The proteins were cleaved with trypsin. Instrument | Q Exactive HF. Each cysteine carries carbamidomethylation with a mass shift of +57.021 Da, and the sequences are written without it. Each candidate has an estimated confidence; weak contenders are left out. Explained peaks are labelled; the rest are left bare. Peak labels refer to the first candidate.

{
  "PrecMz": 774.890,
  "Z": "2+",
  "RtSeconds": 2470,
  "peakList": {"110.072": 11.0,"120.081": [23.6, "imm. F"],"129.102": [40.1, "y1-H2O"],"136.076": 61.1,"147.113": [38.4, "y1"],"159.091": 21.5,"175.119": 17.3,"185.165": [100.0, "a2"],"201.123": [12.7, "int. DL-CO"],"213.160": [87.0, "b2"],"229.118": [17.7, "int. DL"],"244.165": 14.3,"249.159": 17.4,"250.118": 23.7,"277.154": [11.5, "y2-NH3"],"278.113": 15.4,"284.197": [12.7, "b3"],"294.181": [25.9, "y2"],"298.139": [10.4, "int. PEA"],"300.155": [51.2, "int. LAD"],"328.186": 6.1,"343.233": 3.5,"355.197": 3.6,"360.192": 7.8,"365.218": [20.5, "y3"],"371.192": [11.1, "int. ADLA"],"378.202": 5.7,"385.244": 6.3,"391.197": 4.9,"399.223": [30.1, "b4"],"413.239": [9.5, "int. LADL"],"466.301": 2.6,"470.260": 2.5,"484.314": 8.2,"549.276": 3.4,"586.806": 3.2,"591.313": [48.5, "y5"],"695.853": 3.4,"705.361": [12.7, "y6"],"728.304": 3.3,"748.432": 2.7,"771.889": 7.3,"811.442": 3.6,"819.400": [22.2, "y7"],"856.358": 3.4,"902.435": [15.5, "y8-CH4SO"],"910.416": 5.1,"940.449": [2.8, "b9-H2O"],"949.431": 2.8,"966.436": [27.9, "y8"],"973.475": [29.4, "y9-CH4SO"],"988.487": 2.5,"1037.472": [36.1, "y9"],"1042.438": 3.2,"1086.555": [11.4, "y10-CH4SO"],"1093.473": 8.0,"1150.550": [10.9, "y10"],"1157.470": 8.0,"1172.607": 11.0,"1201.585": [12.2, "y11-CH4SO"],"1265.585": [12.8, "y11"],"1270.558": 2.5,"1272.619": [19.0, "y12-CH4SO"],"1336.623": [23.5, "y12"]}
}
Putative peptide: VLADLAM(+15.99)NNPEAFK 99%
PTMs: oxidation on M7
Molecular formula: C68H109N17O22S
Monoisotopic mass: 1547.7654 Da
Precursor neutral mass: 1547.765 Da